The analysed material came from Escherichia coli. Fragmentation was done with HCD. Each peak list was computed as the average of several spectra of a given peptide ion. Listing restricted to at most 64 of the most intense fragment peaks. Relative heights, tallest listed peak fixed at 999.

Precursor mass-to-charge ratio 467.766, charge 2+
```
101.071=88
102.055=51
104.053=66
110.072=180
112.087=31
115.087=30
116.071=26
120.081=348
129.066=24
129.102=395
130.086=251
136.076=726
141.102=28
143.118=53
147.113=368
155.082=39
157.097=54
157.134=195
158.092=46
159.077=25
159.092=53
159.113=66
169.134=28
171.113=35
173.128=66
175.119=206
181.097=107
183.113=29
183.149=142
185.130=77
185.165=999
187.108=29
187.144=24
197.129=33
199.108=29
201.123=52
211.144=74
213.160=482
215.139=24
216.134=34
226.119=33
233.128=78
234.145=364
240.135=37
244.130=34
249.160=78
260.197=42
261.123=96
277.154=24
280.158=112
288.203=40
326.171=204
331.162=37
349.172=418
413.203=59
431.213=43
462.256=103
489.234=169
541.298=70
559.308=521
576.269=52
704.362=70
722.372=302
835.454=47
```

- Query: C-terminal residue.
  Lysine [K].

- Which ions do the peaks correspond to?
  129.102 -> y1-18, 130.086 -> y1-17, 136.076 -> Y immonium, 147.113 -> y1, 183.149 -> PI-28 internal, 185.165 -> a2, 211.144 -> PI internal, 213.160 -> b2, 216.134 -> y2-18, 233.128 -> YP-28 internal, 234.145 -> y2, 249.160 -> LY-28 internal, 261.123 -> YP internal, 277.154 -> LY internal, 280.158 -> y5^2, 326.171 -> PIN[Deamidated] internal, 331.162 -> y3-18, 349.172 -> y3, 413.203 -> PIN[Deamidated]S internal, 462.256 -> y4, 489.234 -> YPIN[Deamidated] internal, 541.298 -> y5-18, 559.308 -> y5, 704.362 -> y6-18, 722.372 -> y6, 835.454 -> y7

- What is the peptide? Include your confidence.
  VLYPIN[Deamidated]SK
Chance of being right: 99%
Lower-ranked matches: none

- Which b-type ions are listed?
  b2.